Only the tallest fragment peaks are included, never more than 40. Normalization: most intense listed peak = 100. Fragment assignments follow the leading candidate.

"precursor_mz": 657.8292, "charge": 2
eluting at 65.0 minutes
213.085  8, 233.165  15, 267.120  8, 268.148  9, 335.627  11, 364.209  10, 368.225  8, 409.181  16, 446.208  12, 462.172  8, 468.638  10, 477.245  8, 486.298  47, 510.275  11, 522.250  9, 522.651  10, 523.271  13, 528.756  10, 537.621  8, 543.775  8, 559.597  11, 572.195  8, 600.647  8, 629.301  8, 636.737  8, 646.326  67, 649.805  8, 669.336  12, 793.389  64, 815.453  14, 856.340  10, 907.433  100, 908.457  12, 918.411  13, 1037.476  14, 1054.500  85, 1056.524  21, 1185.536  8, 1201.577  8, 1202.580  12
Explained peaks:
486.298  y4
646.326  y5 +C(cam)
793.389  y6 +F
907.433  y7 +N
1054.500  y8 +F
1201.577  y9 +F
669.336  b5
629.301  y5-NH3
1037.476  y8-NH3
233.165  a2
409.181  internal FFN
1202.580  y9 isotope
Likeliest peptide: LFFNFC(cam)PTLR, probability 99%
Modifications: carbamidomethylation on C6
Formula: C63H91N15O14S
Intensity explained: 61%
Observed mass: 1313.644 Da
Residues whose order the peaks leave open: P7-R10

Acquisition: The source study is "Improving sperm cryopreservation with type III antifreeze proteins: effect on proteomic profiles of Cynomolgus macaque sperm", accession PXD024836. Experimental condition: organism: Macaca fascicularis; material: sperm. The enzyme used for digestion was trypsin. The peptides were measured on timsTOF Pro.